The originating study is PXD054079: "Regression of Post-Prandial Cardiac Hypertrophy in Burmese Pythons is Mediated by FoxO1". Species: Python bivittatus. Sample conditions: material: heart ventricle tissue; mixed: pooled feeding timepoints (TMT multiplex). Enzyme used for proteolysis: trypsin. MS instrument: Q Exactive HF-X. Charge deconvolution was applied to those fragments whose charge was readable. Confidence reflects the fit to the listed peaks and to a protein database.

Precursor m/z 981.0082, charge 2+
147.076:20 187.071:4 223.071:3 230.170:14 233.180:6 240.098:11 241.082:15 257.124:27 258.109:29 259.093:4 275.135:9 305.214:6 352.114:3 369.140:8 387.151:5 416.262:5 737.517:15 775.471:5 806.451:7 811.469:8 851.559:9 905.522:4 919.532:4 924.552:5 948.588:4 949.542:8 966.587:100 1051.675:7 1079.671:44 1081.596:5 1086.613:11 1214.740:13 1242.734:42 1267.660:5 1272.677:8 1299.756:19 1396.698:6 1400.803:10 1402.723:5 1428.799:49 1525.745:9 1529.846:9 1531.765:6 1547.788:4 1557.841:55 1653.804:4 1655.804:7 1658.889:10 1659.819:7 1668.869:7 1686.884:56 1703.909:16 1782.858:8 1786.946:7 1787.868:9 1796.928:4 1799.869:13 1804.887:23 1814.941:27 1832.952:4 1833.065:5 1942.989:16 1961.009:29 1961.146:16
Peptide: (tmtpro)-K(tmtpro)NDIYGEEEQQ
P(correct): 0.99
Modified residues: a TMTpro tag on the N-terminus and a TMTpro tag on K1
Error: -0.8 ppm
Explained intensity: 69%
Bond coverage: 10 of 10
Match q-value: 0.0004
Protein match: Rab GDP dissociation inhibitor (GDI2, A0A9F3QTF2)
Protein's organism: Python bivittatus
Stretches of unproven order: none
Marked peaks: y1 147.076, int. GE 187.071, int. EE-H2O 241.082, y2-H2O 257.124, y2-NH3 258.109, int. EE 259.093, y2 275.135, cleaved tag 305.214, y3-NH3 387.151, b1 737.517, b2 851.559, b3 966.587, a4 1051.675, b4 1079.671, a5 1214.740, b5 1242.734, b6 1299.756, a7 1400.803, b7 1428.799, a8 1529.846, b8 1557.841, a9 1658.889, b9-H2O 1668.869, b9 1686.884, a10 1786.946, b10-H2O 1796.928, b10 1814.941, precursor 1961.009